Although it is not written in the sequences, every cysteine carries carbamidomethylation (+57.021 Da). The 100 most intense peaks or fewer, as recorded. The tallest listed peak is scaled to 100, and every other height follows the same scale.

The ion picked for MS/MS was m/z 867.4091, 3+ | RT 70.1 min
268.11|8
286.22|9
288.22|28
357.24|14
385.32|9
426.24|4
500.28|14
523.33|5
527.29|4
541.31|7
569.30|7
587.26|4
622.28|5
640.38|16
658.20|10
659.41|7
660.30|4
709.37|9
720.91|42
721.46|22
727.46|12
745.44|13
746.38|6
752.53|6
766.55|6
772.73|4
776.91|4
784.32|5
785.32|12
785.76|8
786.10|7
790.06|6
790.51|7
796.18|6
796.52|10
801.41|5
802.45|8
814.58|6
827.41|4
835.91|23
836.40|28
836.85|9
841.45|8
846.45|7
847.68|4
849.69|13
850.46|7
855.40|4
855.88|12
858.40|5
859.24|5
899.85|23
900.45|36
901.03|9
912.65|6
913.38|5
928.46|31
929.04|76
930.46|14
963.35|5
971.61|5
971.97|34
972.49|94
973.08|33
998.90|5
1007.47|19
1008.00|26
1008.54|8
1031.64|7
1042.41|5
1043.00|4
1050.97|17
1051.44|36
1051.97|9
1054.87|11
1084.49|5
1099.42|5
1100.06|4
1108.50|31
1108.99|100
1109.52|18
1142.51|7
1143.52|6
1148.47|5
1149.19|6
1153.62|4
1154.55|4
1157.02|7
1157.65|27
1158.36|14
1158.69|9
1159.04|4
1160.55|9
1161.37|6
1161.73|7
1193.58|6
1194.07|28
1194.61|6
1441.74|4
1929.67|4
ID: LTAVDSASGGATEPCVTHDASVADIR 0.99
Modifications: only the fixed ones
Formula: C106H174N32O42S
Share of listed intensity explained: 44%
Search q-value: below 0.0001
From protein: Sulfotransferase domain-containing protein (AB1Y20_008807, A0AB34ISA1)
Protein's organism: Prymnesium parvum
Neutral mass: 2599.205 Da
Fragment matches:
1108.99,y22++
720.91,y13++
1051.44,y21++
971.97,y19++
928.46,y18++
288.22,y2
899.85,y17++
835.91,y15++
1007.47,y20++
640.38,b7-H2O
930.46,b11
500.28,b5
1158.36,y23++
745.44,b8
727.46,b8-H2O
785.32,y14++
1054.87,b22-H2O++
658.20,b7
709.37,b15++
1160.55,b13
286.22,b3
385.32,b4
841.45,b10-H2O
802.45,b9
268.11,b3-H2O
569.30,b6-H2O
846.45,y8
1142.51,b13-H2O
1031.64,b12
1157.02,b24++
1143.52,b13-H2O isotope
1161.37,b13 isotope
746.38,b8 isotope
1193.58,y24++
784.32,b9-H2O
1084.49,y10
587.26,b6

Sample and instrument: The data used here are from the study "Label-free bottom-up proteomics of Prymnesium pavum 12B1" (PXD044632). The sample material stems from Prymnesium parvum. The sample was digested using trypsin. Acquisition details: instrument Orbitrap Fusion, fragmentation CID. Low-resolution MS/MS; allow 0.5 m/z on fragment masses.